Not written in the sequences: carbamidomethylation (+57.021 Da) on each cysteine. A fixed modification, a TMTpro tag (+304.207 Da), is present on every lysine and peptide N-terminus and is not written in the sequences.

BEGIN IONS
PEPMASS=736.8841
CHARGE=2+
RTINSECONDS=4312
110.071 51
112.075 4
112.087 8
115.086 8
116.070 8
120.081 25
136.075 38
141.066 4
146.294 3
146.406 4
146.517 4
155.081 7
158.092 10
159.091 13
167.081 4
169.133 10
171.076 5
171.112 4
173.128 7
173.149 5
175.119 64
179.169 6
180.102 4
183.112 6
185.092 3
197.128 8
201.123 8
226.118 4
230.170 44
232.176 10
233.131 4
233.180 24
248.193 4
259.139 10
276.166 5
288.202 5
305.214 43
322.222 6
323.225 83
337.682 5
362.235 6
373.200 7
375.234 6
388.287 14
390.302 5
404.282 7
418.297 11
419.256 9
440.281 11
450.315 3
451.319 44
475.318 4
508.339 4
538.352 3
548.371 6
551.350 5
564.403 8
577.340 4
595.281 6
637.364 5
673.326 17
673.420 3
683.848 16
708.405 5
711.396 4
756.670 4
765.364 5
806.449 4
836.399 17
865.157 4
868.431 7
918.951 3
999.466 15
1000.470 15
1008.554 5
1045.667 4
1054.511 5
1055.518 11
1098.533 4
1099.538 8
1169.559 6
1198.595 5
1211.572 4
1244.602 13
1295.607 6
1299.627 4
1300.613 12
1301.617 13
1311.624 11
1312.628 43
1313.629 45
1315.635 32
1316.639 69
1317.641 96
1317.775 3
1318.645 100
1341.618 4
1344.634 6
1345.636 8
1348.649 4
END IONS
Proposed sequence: NWCAYVVTR [99%]
Formula: C60[13C]7H102N16[15N]2O17S
Calculated mass: 1471.7567 Da
Share of listed intensity explained: 21%
Backbone bonds with an ion: 8 of 8
Source protein: EMILIN-1 (EMILIN1, Q9Y6C2)
Protein's organism: Homo sapiens
Neutral mass: 1471.754 Da
Residues whose order the peaks leave open: none
What each peak is: imm R-NH3 (112.087); imm Y (136.075); y1-NH3 (158.092); imm W (159.091); y1 (175.119); y2-NH3 (259.139); y2 (276.166); tag ion (305.214); y3 (375.234); b1 (419.256); a2 (577.340); y5 (637.364); y6 (708.405); b3 (765.364); b4 (836.399); y7 (868.431); b5 (999.466); b5 13C (1000.470); y8 (1054.511); b6 (1098.533)

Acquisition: Species of origin: Homo sapiens. Protein cleavage by trypsin. The spectra come from Orbitrap Exploris 480, and fragmentation was by HCD.